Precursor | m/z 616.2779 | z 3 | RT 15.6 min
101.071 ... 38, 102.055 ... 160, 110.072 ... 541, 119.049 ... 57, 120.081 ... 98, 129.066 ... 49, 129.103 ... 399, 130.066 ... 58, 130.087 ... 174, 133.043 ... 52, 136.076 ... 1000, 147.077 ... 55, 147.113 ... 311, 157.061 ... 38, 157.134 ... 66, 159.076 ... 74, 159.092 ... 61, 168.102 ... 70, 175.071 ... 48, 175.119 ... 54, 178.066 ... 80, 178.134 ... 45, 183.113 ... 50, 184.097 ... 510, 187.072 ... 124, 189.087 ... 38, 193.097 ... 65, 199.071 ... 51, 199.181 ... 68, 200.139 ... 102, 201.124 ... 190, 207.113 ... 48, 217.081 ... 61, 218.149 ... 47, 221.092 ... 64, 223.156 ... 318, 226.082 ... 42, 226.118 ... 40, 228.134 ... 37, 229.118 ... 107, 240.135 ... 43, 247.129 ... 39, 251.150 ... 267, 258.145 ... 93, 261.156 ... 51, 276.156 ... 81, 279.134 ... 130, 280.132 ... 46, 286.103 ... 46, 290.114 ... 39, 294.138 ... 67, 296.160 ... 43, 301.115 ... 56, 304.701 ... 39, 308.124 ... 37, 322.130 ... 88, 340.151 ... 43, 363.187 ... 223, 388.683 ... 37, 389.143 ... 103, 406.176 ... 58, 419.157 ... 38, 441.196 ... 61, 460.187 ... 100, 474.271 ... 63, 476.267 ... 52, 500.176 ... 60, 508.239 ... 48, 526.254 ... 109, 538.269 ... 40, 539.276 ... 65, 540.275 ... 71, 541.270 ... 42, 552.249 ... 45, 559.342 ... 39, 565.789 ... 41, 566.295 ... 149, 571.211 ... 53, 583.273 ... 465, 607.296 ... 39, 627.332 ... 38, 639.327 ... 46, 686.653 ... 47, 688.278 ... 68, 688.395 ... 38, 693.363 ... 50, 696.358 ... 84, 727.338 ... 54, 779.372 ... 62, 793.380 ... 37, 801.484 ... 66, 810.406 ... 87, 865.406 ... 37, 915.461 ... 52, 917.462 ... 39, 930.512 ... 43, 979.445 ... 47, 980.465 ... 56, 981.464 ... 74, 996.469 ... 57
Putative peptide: VEC(+57.02)K(+100.02)AYGENIGYSEK
How sure: almost certain, 99%
Modifications: carbamidomethylation on C3 and succinylation on K4 | Molecular formula: C79H119N19O30S | Precursor error: +1.5 ppm | Intensity explained: 41% | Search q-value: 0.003 | Source protein: Sodium/potassium-transporting ATPase subunit beta-1 (Atp1b1, P14094) | Taxon: Mus musculus | Measured neutral mass: 1845.812 Da
Fragment annotation: y1 at 147.113; y2 at 276.156; y3 at 363.187; y4 at 526.254; y5 at 583.273; y6 at 696.358; y7 at 810.406; y9 at 996.469; b2 at 229.118; y1-H2O at 129.103; y1-NH3 at 130.087; y2-H2O at 258.145; y2-NH3++ at 130.066; y4-H2O at 508.239; y7-NH3 at 793.380; y9-NH3 at 979.445; a2 at 201.124; internal-GYS-H2O at 290.114; internal-GEN at 301.115; internal-GYS at 308.124; internal-C(+57.02)K(+100.02)A at 460.187; Imm-E at 102.055; Imm-C(cam) at 133.043; Imm-Y at 136.076

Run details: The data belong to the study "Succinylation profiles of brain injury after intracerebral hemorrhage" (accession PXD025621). Species of origin: Mus musculus. Recorded for this sample: strain: C57BL/6; material: brain tissue; treatment: sham (saline injection); time: 3 days after surgery; extract: succinyllysine-enriched peptides. Proteolytic enzyme: trypsin. The instrument in this experiment was Q Exactive HF; ions were fragmented by HCD.